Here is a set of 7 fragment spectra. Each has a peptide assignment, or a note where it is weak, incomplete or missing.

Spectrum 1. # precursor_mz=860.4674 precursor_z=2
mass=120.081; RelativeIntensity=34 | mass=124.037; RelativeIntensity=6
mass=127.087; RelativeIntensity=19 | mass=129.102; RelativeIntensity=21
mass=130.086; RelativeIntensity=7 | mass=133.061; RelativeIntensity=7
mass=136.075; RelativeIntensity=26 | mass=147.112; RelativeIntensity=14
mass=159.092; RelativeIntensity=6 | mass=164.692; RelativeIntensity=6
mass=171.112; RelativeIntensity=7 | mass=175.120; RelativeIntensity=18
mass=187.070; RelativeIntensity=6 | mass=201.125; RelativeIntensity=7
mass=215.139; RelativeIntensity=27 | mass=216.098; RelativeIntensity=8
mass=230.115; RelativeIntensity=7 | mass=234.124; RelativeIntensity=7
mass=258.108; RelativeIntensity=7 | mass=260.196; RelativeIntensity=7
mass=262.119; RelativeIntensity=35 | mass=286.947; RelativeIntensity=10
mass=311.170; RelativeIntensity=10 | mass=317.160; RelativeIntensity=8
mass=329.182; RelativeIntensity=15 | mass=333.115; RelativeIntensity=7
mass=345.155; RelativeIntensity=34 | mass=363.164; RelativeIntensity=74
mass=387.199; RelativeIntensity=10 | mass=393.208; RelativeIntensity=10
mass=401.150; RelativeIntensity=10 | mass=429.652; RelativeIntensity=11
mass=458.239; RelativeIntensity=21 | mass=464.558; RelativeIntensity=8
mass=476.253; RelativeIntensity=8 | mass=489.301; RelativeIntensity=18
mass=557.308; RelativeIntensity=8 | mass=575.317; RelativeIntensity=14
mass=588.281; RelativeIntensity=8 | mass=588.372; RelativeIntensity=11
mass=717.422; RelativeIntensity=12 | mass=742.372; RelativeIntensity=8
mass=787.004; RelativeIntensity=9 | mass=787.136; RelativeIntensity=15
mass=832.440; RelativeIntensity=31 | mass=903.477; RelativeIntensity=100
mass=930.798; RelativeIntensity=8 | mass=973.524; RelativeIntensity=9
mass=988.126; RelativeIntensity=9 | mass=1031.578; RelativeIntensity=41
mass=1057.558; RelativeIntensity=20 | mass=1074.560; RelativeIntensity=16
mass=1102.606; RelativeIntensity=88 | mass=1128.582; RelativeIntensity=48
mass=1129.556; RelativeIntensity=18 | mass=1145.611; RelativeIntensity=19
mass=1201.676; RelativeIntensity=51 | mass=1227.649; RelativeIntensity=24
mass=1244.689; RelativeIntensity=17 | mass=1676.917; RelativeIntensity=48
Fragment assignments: 147.112 [y1]; 260.196 [y2]; 489.301 [y4]; 588.372 [y5]; 717.422 [y6]; 832.440 [y7]; 903.477 [y8]; 1074.560 [y9]; 1145.611 [y10]; 1244.689 [y11]; 262.119 [b2]; 363.164 [b3]; 476.253 [b4]; 575.317 [b5]; 129.102 [y1-H2O]; 130.086 [y1-NH3]; 1057.558 [y9-NH3]; 1128.582 [y10-NH3]; 1227.649 [y11-NH3]; 345.155 [b3-H2O]; 458.239 [b4-H2O]; 557.308 [b5-H2O]; 234.124 [a2]; 171.112 [VA internal]; 187.070 [AD internal]; 215.139 [TL internal]; 216.098 [NT internal]; 230.115 [QT internal]; 311.170 [NTL-H2O internal]; 329.182 [NTL internal]; 120.081 [imm(F)]
Putative peptide: FNTLVAK(carb)ADEVQTLK
Est. probability: 0.90
Modifications: carbamylation on K7; Elemental formula: C76H126N20O25; Theoretical neutral mass: 1718.9203 Da; Mass error: -0.0 ppm; Explained intensity: 58%; Bond coverage: 12 of 14; Taxon: Pseudomonas aeruginosa; Residues the ladder does not order: F1-N2, Q12-T13

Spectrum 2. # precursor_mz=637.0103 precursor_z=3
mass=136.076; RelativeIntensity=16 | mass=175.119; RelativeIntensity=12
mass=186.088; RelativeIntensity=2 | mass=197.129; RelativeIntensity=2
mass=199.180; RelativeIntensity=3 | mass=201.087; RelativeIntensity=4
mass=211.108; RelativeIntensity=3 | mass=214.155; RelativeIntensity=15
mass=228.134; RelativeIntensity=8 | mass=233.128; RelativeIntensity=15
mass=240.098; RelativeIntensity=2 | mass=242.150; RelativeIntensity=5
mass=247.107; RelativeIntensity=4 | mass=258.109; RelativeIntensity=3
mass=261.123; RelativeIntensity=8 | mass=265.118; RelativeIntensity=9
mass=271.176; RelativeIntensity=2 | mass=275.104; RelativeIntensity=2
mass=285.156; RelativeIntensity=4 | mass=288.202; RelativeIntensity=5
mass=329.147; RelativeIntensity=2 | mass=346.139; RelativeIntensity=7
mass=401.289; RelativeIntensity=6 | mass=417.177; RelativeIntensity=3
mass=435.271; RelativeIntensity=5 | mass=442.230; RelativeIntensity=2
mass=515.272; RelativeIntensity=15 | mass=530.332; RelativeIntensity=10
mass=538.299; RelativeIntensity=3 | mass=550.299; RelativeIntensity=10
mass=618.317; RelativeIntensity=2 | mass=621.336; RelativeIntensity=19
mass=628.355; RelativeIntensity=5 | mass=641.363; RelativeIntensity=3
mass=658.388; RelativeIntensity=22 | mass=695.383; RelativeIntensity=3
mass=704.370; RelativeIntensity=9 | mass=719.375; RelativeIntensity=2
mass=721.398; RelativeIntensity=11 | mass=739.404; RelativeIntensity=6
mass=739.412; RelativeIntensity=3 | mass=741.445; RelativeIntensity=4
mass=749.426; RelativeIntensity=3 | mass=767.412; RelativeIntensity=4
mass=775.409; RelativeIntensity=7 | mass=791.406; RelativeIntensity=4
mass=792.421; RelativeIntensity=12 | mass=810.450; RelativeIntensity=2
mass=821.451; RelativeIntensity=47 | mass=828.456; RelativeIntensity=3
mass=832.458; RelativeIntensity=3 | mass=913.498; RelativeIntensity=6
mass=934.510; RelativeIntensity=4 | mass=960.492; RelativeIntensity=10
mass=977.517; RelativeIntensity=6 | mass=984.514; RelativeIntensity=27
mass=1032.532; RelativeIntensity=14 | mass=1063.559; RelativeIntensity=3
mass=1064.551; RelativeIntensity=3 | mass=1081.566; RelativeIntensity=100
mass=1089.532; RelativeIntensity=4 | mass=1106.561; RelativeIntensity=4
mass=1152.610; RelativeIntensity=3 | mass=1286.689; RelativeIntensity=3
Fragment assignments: 175.119 [y1]; 288.202 [y2]; 401.289 [y3]; 530.332 [y4]; 658.388 [y5]; 821.451 [y6]; 984.514 [y7]; 1081.566 [y8]; 1152.610 [y9]; 228.134 [b2]; 285.156 [b3]; 828.456 [b8]; 271.176 [y2-NH3]; 641.363 [y5-NH3]; 1063.559 [y8-H2O]; 1064.551 [y8-NH3]; 211.108 [b2-NH3]; 538.299 [b5-NH3]; 739.412 [b7-H2O]; 810.450 [b8-H2O]; 186.088 [QG internal]; 233.128 [PY-CO internal]; 240.098 [QE-H2O internal]; 258.109 [QE internal]; 261.123 [PY internal]; 136.076 [imm(Y)]
Putative peptide: VQGVK(carb)TTAPYYQEILR
Est. probability: 0.90
Modifications: carbamylation on K5; Elemental formula: C86H137N23O26; Theoretical neutral mass: 1908.0105 Da; Mass error: -0.8 ppm; Explained intensity: 57%; Bond coverage: 11 of 15; Residues the ladder does not order: V1-Q2, V4-T7

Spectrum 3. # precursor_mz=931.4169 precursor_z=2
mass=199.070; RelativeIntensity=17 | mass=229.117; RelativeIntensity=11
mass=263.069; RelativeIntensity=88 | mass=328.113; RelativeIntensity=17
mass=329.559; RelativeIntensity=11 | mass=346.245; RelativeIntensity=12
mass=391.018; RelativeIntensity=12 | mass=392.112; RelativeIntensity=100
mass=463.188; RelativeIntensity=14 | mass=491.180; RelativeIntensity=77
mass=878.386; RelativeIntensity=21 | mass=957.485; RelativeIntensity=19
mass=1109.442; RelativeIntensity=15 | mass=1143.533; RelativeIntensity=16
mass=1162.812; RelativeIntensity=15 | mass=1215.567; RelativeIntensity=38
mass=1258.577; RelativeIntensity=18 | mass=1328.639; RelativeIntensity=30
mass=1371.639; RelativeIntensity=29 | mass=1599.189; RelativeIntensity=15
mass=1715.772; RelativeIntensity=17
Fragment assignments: none
Putative peptide: none found

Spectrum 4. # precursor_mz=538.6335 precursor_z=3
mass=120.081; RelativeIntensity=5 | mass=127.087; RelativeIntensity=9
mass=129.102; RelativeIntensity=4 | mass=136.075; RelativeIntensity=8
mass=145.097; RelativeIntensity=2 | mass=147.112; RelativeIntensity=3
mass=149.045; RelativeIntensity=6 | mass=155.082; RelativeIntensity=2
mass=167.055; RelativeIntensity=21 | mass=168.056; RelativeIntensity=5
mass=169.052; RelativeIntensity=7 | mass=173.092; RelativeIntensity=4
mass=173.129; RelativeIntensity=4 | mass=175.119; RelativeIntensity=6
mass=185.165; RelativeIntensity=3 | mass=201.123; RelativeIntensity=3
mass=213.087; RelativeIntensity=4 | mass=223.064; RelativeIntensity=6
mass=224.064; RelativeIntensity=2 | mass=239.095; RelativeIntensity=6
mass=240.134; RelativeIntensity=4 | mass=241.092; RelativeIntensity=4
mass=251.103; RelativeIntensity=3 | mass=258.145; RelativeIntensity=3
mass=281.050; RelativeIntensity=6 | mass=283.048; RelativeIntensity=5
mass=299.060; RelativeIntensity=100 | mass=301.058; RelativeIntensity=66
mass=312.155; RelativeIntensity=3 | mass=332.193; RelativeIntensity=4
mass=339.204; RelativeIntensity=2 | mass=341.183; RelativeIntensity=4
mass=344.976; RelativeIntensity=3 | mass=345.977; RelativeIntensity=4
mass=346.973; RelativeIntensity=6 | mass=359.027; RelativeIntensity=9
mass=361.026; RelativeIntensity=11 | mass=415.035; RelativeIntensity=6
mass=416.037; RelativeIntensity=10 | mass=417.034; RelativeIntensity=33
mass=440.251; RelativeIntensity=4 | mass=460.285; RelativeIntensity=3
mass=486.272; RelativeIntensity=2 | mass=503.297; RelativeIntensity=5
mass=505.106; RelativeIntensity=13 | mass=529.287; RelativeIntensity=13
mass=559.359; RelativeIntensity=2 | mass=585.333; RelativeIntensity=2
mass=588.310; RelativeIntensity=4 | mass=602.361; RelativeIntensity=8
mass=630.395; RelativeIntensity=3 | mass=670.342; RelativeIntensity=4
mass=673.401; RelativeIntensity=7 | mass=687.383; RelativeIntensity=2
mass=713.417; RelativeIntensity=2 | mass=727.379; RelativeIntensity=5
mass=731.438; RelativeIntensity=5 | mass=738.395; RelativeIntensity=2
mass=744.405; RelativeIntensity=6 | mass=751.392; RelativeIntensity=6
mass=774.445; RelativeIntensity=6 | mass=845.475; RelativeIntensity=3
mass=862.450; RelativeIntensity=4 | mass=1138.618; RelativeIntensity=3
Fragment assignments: 147.112 [y1]; 332.193 [y3]; 503.297 [y4]; 602.361 [y5]; 673.401 [y6]; 774.445 [y7]; 845.475 [y8]; 258.145 [b3]; 670.342 [b7]; 201.123 [y2-NH3]; 486.272 [y4-NH3]; 585.333 [y5-NH3]; 1138.618 [y11-H2O]; 240.134 [b3-H2O]; 339.204 [b4-H2O]; 440.251 [b5-H2O]; 751.392 [b8-H2O]; 129.102 [a2]
Putative peptide: VGTVTPDVATAVK(carb)NAK
Est. probability: 0.40
Runners-up: something unlisted (confidence 0.60)

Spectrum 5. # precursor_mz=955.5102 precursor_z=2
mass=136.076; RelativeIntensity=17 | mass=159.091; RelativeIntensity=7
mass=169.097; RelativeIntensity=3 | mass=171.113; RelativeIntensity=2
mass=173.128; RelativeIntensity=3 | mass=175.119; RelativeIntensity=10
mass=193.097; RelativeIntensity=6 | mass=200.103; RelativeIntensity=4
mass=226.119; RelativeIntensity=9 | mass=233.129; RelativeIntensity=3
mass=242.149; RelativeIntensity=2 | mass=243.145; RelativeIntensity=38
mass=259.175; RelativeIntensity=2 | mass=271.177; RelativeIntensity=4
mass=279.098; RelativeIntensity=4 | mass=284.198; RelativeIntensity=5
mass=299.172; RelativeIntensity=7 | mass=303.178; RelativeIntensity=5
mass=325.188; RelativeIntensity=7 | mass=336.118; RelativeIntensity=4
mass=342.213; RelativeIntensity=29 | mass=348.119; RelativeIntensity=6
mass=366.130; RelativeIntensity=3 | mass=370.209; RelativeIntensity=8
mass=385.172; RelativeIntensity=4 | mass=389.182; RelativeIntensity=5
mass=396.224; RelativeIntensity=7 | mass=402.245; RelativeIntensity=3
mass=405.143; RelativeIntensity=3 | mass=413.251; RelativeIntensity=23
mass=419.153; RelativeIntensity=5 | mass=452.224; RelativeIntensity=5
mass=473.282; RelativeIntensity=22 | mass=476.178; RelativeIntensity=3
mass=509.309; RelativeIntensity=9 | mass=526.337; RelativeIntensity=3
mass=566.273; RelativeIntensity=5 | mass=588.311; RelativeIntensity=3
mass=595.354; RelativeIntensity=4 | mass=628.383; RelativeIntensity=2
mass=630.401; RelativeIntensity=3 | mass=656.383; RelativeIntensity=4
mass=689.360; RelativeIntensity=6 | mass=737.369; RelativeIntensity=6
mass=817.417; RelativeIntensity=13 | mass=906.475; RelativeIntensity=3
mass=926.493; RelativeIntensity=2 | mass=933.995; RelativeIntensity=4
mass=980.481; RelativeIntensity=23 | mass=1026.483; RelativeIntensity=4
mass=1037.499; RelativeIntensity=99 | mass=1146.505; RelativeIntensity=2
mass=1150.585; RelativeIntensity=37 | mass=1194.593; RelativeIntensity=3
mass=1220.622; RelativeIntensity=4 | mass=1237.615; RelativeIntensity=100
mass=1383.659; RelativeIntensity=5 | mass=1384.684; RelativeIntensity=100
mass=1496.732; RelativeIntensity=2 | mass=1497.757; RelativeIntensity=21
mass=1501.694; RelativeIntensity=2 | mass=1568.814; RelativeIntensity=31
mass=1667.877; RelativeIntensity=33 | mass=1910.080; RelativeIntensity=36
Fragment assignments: 175.119 [y1]; 303.178 [y2]; 402.245 [y3]; 473.282 [y4]; 588.311 [y5]; 689.360 [y6]; 817.417 [y7]; 980.481 [y8]; 1037.499 [y9]; 1150.585 [y10]; 1237.615 [y11]; 1384.684 [y12]; 1497.757 [y13]; 1568.814 [y14]; 1667.877 [y15]; 243.145 [b2]; 342.213 [b3]; 413.251 [b4]; 526.337 [b5]; 226.119 [b2-NH3]; 325.188 [b3-NH3]; 396.224 [b4-NH3]; 509.309 [b5-NH3]; 656.383 [b6-NH3]; 171.113 [VA internal]; 271.177 [K(carb)V internal]; 284.198 [VAL internal]; 299.172 [AVQ internal]; 136.076 [imm(Y)]
Putative peptide: AK(carb)VALFSLGYQTDAVQR
Est. probability: 0.90
Modifications: carbamylation on K2; Elemental formula: C85H136N24O26; Theoretical neutral mass: 1909.0058 Da; Mass error: +0.0 ppm; Explained intensity: 80%; Bond coverage: 15 of 16; Residues the ladder does not order: A1-K2

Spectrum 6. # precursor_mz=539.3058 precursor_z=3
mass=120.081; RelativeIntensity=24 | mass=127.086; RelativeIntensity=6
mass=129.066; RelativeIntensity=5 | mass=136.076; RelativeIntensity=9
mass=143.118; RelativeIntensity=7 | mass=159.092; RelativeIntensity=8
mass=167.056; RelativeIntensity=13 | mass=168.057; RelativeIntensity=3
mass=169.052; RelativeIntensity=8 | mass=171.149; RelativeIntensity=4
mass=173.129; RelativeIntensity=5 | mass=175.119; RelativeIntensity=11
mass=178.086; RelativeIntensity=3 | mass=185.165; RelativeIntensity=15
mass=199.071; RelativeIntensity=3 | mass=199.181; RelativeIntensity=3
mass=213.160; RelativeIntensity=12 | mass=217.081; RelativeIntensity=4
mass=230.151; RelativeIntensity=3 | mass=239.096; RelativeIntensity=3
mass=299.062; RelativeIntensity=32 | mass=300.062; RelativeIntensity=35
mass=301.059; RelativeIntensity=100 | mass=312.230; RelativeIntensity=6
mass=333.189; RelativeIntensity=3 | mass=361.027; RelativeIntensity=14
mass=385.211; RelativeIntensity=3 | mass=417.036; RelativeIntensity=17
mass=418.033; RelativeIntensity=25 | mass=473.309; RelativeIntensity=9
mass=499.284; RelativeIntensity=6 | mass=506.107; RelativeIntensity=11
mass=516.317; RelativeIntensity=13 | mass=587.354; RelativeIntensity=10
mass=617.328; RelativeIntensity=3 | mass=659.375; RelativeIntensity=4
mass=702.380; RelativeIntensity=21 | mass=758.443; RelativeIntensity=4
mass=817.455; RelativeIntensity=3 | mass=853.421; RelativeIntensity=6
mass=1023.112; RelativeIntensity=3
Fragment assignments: 516.317 [y4]; 587.354 [y5]; 702.380 [y6]; 213.160 [b2]; 312.230 [b3]; 230.151 [y2-H2O]; 185.165 [a2]; 385.211 [VVAD internal]; 120.081 [imm(F)]
Putative peptide: LVVVADFAVDAPK(carb)TK
Est. probability: 0.30
Runners-up: LVVVADFAVDAPKTK(carb) (confidence 0.10); something unlisted (confidence 0.60)
The peaks do not settle the modification site.

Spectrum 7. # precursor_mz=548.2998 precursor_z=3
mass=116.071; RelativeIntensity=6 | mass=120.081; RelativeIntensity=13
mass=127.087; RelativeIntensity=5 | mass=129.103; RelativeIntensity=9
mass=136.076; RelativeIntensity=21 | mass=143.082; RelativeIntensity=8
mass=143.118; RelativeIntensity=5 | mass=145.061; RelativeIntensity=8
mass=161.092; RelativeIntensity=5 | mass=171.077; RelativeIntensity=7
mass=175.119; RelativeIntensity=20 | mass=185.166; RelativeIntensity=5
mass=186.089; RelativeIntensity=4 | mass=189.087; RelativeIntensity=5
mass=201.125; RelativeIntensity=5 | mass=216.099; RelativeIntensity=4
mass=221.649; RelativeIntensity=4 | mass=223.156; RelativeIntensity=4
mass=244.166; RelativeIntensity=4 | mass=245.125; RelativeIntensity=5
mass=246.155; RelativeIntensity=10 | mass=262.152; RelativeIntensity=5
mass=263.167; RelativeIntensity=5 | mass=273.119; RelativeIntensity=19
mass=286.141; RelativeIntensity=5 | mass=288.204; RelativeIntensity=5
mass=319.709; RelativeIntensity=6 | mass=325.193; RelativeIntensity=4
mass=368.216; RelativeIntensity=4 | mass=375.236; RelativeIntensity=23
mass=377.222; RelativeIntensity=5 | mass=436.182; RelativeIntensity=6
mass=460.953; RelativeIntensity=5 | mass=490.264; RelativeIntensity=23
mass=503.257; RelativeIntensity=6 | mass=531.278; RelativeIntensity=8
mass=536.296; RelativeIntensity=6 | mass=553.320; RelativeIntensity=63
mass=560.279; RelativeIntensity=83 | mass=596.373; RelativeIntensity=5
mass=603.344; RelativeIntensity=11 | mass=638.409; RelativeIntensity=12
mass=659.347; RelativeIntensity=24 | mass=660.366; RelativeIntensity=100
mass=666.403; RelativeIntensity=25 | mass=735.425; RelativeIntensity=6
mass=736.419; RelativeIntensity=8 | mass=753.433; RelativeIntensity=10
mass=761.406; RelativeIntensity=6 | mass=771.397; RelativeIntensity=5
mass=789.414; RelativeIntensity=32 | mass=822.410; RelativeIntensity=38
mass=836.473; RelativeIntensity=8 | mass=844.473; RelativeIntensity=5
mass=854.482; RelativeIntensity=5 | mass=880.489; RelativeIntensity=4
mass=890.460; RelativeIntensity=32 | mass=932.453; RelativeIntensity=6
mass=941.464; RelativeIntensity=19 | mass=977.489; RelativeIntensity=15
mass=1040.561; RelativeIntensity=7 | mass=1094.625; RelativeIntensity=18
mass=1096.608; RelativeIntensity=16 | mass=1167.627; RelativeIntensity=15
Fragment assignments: 175.119 [y1]; 262.152 [y2]; 375.236 [y3]; 490.264 [y4]; 603.344 [y5]; 660.366 [y6]; 789.414 [y7]; 890.460 [y8]; 977.489 [y9]; 553.320 [b4]; 666.403 [b5]; 753.433 [b6]; 377.222 [b6++]; 854.482 [b7]; 1040.561 [b9]; 245.125 [y2-NH3]; 771.397 [y7-H2O]; 536.296 [b4-NH3]; 325.193 [b5-NH3++]; 735.425 [b6-H2O]; 736.419 [b6-NH3]; 368.216 [b6-H2O++]; 836.473 [b7-H2O]; 638.409 [a5]; 161.092 [ST-CO internal]; 171.077 [ST-H2O internal]; 189.087 [ST internal]; 201.125 [IS internal]; 286.141 [GLD internal]
Putative peptide: K(carb)RPQISTEGLDISR
Est. probability: 0.85
Runners-up: something unlisted (confidence 0.15)
Modifications: carbamylation on K1; Elemental formula: C68H119N23O24; Theoretical neutral mass: 1641.8798 Da; Mass error: -1.4 ppm; Explained intensity: 53%; Bond coverage: 10 of 13; Taxon: Pseudomonas aeruginosa; Residues the ladder does not order: K1-Q4

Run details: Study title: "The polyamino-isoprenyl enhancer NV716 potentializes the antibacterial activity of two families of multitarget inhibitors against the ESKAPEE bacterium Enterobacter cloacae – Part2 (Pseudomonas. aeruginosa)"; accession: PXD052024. In terms of species, the sample is from Pseudomonas aeruginosa BWHPSA046. Cleavage enzyme: trypsin. Instrument used: Q Exactive Plus. Note that fragments of known charge are reported as if singly charged.